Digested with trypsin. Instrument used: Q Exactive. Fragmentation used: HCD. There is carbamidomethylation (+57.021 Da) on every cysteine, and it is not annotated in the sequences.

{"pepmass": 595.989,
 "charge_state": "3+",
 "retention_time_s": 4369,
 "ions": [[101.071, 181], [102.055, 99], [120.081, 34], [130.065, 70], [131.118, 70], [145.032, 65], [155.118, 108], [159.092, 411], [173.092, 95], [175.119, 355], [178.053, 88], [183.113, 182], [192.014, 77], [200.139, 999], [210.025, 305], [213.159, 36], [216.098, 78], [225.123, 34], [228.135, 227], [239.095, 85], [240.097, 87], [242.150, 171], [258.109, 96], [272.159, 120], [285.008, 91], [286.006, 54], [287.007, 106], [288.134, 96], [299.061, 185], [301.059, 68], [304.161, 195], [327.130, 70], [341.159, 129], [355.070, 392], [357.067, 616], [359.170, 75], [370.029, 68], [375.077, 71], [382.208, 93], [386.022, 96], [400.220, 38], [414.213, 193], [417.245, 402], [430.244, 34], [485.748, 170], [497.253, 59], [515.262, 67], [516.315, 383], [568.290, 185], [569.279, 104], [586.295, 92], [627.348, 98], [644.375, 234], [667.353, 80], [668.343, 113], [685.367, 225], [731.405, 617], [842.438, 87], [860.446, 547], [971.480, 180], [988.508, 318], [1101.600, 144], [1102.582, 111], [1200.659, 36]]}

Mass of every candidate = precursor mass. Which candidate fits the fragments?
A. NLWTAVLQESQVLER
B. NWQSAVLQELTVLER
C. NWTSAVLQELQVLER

Answer: A (NLWTAVLQESQVLER). Count of matched b and y ions: 15 for A, 5 for B and 5 for C.

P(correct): 99%
Interpreted peaks: 175.119 = y1+; 304.161 = y2+; 417.245 = y3+; 516.315 = y4+; 644.375 = y5+; 731.405 = y6+; 860.446 = y7+; 988.508 = y8+; 1101.600 = y9+; 1200.659 = y10+; 228.135 = b2+; 414.213 = b3+; 515.262 = b4+; 586.295 = b5+; 685.367 = b6+; 400.220 = y3-NH3+; 627.348 = y5-NH3+; 842.438 = y7-H2O+; 971.480 = y8-NH3+; 485.748 = y8-H2O++; 497.253 = b4-H2O+; 568.290 = b5-H2O+; 667.353 = b6-H2O+; 668.343 = b6-NH3+; 200.139 = a2+; 173.092 = int(TA); 213.159 = int(VL); 216.098 = int(SQ); 240.097 = int(QE-H2O); 242.150 = int(LQ); 258.109 = int(QE); 272.159 = int(TAV); 288.134 = int(WT); 341.159 = int(WTA-H2O); 359.170 = int(WTA); 101.071 = Q immonium; 102.055 = E immonium; 159.092 = W immonium